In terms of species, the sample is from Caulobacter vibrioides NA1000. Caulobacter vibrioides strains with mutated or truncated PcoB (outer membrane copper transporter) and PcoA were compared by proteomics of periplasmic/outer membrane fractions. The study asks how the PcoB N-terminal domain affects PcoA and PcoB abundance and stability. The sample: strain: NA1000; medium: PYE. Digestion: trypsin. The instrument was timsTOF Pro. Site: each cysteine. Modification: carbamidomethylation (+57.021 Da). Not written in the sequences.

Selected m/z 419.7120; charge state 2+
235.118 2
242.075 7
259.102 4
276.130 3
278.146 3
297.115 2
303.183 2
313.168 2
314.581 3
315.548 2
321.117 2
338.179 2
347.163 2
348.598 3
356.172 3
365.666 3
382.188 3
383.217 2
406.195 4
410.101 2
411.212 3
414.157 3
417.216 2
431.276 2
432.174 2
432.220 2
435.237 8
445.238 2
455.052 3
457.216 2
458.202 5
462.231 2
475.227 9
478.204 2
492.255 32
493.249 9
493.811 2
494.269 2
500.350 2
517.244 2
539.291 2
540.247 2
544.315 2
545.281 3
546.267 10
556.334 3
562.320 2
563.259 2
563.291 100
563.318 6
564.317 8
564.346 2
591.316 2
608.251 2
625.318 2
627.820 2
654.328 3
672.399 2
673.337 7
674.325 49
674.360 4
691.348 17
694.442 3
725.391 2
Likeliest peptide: FQAGPYR
Match confidence: 99%
Elemental formula: C39H55N11O10 | Calculated monoisotopic mass: 837.4133 Da | Precursor error: -4.6 ppm | Explained intensity: 61% | Cleavages seen: 5 of 6 | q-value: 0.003 | From protein: Type-5 uracil-DNA glycosylase (CCNA_01618, A0A0H3C7W0) | Taxon: Caulobacter vibrioides | Stretches of unproven order: Y6-R7
Peak assignments:
235.118 2 unknown
242.075 7 unknown
259.102 4 b2-NH3
276.130 3 b2
278.146 3 unknown
297.115 2 unknown
303.183 2 unknown
313.168 2 unknown
314.581 3 unknown
315.548 2 unknown
321.117 2 unknown
338.179 2 y2
347.163 2 b3
348.598 3 unknown
356.172 3 unknown
365.666 3 unknown
382.188 3 unknown
383.217 2 unknown
406.195 4 unknown
410.101 2 unknown
411.212 3 unknown
414.157 3 unknown
417.216 2 unknown
431.276 2 unknown
432.174 2 unknown
432.220 2 unknown
435.237 8 y3
445.238 2 unknown
455.052 3 unknown
457.216 2 unknown
458.202 5 unknown
462.231 2 unknown
475.227 9 y4-NH3
478.204 2 unknown
492.255 32 y4
493.249 9 unknown
493.811 2 unknown
494.269 2 unknown
500.350 2 unknown
517.244 2 unknown
539.291 2 unknown
540.247 2 unknown
544.315 2 unknown
545.281 3 unknown
546.267 10 y5-NH3
556.334 3 unknown
562.320 2 unknown
563.259 2 unknown
563.291 100 y5
563.318 6 unknown
564.317 8 unknown
564.346 2 unknown
591.316 2 unknown
608.251 2 unknown
625.318 2 unknown
627.820 2 unknown
654.328 3 unknown
672.399 2 unknown
673.337 7 unknown
674.325 49 y6-NH3
674.360 4 unknown
691.348 17 y6
694.442 3 unknown
725.391 2 unknown